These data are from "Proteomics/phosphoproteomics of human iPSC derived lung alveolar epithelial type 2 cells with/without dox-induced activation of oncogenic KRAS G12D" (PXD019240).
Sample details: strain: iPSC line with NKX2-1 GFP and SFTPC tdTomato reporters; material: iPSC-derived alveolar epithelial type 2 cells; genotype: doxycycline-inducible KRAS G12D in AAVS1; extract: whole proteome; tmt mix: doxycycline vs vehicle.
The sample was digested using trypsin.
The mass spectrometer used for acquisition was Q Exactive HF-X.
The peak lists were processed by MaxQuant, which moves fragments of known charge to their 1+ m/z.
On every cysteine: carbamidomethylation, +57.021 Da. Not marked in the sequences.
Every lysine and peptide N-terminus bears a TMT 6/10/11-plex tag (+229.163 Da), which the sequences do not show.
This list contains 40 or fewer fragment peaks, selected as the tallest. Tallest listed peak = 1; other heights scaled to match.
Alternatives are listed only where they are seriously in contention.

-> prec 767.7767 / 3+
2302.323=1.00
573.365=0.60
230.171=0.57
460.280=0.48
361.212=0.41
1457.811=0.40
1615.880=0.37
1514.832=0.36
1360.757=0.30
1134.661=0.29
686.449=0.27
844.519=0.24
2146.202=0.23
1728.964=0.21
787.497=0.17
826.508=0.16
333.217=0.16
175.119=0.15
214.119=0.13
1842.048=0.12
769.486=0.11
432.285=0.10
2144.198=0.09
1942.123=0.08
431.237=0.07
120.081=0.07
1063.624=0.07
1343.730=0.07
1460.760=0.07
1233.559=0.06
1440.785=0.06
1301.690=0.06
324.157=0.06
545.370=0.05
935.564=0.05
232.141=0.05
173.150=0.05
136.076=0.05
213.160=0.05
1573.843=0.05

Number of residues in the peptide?
It has 17 residues.

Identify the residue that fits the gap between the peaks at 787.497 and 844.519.
The gap comes to 57.022. The residue that fits is glycine (G), residue mass 57.021.

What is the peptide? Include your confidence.
* MVIITGPPEAQFKAQGR, 99%

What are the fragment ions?
175.12: y1, 232.14: y2, 431.24: y4, 935.56: y6, 1063.62: y7, 1134.66: y8, 1360.76: y10, 1457.81: y11, 1514.83: y12, 1615.88: y13, 1728.96: y14, 1842.05: y15, 361.21: b1, 460.28: b2, 573.37: b3, 686.45: b4, 787.50: b5, 844.52: b6, 1942.12: b14, 1343.73: y10-NH3, 1440.79: y11-NH3, 769.49: b5-H2O, 826.51: b6-H2O, 333.22: a1, 432.29: a2, 545.37: a3, 213.16: int(VI), 324.16: int(PPE), 120.08: immonium F, 230.17: whole tag

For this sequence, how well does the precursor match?
Since the calculated m/z is 767.7766, the error works out to +0.1 ppm.

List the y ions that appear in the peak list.
y1, y2, y4, y6, y7, y8, y10, y11, y12, y13, y14 and y15.

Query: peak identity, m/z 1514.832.
Identity of m/z 1514.832: y12 - the last 12 residues (GPPEAQFKAQGR), charge 1+.

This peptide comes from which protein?
Insulin-like growth factor 2 mRNA-binding protein 1 (IGF2BP1, Q9NZI8), residues 453 to 469; it is shared, with other genes numbering 2.